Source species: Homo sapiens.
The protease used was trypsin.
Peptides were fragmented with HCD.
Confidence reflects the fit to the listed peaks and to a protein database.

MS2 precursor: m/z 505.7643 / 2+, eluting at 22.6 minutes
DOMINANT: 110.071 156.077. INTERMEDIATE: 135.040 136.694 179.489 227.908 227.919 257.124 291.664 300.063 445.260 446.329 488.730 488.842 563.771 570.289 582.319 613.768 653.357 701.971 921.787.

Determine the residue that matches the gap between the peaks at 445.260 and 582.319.
Observed difference: 137.059. Matching residue: histidine (H). Residue mass: 137.059.

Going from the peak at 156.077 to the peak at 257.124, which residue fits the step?
The interval measures 101.047 and matches threonine (T), residue mass 101.048.

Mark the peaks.
156.077 = y1, 110.071 = immonium H, 582.319 = b3, 653.357 = b4, 445.260 = b2, 257.124 = y2

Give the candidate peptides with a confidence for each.
(+229.16)-NTHATTH
Confidence in the match: 99%
Not ruled out: none

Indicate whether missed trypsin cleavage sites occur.
No, none.